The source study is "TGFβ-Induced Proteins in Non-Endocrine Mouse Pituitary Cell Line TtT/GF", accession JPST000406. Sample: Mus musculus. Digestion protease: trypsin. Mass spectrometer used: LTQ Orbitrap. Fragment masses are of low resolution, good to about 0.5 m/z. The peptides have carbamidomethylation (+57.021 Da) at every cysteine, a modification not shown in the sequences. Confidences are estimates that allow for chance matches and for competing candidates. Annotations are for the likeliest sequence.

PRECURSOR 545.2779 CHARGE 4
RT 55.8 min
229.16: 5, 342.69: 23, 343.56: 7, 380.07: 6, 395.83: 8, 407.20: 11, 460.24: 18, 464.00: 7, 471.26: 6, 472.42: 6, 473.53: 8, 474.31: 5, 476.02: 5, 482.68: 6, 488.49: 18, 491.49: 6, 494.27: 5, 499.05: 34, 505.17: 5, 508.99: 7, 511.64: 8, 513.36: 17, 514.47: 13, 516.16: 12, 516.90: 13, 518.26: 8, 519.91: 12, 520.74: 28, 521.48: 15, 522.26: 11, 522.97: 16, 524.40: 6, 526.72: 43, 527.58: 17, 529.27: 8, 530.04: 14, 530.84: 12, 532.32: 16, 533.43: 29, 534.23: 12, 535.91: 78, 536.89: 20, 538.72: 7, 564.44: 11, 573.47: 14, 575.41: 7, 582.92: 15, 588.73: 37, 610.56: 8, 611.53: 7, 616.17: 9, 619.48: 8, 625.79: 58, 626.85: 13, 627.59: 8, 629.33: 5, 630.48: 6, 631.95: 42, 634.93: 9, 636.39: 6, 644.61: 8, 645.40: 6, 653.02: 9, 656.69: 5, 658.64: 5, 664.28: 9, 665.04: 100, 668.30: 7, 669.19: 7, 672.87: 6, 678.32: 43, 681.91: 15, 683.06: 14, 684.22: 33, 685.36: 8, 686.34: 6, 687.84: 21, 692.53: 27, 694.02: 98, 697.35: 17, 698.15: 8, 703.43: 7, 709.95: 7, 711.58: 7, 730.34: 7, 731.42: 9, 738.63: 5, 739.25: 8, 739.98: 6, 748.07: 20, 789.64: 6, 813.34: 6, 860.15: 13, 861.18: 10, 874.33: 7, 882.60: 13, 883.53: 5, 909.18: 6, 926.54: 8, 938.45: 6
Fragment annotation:
- 342.69: y9 3+ or y6 2+
- 460.24: y4
- 488.49: y13 3+
- 499.05: b13 3+
- 513.36: y9 2+
- 526.72: y14 3+
- 588.73: y15 3+
- 631.95: y16 3+
- 665.04: y17 3+
- 678.32: b18 3+
- 684.22: y6
- 685.36: y6 13C
- 694.02: y18 3+
- 748.07: b13 2+
- 813.34: y7
- 860.15: b15 2+
- 882.60: y15 2+
- 926.54: y8
Candidate: VSVEWDKDHGVLESHLAEK - confident
Mods: none
Formula: C96H148N26O32
Calculated monoisotopic mass: 2177.0753 Da
Precursor mass error: +3.3 ppm
Share of listed intensity explained: 39%
From protein: Soluble calcium-activated nucleotidase 1 (Cant1, Q8VCF1)
Position in protein: 145-163
Taxon: Mus musculus
Order not fixed by the main ion series: K7-G10, S14-H15, L16-E18